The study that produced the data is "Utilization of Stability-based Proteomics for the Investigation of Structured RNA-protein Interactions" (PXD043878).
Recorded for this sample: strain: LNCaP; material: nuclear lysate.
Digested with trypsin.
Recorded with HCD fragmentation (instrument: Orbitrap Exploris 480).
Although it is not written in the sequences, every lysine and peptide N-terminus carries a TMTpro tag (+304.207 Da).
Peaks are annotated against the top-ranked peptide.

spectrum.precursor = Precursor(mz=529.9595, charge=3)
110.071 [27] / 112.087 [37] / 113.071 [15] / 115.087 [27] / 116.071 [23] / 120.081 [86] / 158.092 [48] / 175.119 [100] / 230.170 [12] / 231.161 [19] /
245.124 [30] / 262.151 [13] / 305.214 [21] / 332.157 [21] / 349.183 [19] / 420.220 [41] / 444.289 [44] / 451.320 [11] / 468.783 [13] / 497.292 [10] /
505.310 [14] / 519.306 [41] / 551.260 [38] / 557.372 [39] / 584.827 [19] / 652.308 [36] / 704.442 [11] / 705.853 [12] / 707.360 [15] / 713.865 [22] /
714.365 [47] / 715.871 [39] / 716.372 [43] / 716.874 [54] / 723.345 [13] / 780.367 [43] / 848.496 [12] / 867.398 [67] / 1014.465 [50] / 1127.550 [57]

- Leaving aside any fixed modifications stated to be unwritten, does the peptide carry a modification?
  Modifications to report: none.

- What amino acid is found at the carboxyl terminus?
  R, arginine.

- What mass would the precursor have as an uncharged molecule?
  That works out to 1586.857 Da: (m/z − 1.00728) × 3.

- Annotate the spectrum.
  112.09  imm(R-NH3)
120.08  imm(F)
158.09  y_1-NH3
175.12  y_1
231.16  b_1++
245.12  y_2-NH3
262.15  y_2
305.21  tag ion
332.16  y_3-NH3
349.18  y_3
420.22  y_4
468.78  b_6++
519.31  b_7++
551.26  y_5
557.37  b_2-NH3
584.83  b_8++
652.31  y_6
704.44  b_3-NH3
723.35  y_7
780.37  y_8
848.50  b_5-NH3
867.40  y_9
1014.47  y_10
1127.55  y_11

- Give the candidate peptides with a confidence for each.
  RLFSGATMASSR - 0.99

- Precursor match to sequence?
  Referenced to the computed m/z of 529.9581, the error is +2.7 ppm.